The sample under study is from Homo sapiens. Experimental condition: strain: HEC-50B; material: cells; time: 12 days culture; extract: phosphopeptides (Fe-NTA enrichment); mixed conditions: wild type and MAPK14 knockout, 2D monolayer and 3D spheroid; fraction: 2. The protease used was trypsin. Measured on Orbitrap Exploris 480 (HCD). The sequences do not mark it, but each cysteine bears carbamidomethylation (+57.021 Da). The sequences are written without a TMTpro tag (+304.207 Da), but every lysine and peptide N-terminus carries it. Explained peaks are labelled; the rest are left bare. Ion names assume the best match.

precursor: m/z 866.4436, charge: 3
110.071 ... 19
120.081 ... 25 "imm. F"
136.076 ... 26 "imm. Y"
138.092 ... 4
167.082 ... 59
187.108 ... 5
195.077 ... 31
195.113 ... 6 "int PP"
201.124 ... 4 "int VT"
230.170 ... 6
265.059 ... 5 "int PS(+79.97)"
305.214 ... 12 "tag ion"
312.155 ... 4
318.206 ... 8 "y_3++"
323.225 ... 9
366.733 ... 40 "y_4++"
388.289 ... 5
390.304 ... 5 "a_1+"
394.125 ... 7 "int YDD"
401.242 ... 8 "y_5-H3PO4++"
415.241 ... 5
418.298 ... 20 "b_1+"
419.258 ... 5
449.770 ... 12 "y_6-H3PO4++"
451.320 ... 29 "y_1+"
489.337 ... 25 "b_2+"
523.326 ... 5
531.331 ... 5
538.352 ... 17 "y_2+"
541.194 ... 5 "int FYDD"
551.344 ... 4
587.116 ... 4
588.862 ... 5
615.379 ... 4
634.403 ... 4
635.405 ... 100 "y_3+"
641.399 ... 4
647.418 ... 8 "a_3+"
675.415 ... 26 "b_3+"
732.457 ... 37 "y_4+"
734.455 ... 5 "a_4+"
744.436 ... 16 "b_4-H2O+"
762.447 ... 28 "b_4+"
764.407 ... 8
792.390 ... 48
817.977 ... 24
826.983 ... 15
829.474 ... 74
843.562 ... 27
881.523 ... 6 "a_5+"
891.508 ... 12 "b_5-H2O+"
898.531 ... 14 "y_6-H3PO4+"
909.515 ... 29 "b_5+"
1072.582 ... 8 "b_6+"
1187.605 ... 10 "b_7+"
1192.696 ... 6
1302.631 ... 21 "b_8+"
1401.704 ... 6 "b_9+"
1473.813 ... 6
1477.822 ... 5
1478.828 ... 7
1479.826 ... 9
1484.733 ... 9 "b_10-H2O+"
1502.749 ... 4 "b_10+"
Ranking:
1. LAWSFYDDVTVPS(+79.97)PPSK: 0.99
Modified residues: phosphorylation on S13 | Calculated monoisotopic mass: 2596.3112 Da | Precursor mass error: -0.8 ppm | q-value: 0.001 | From protein: RNA N(6)-adenosine-methyltransferase METTL16 (METTL16, Q86W50) | Location: 285-301 | Cleavage: one end was not made by the enzyme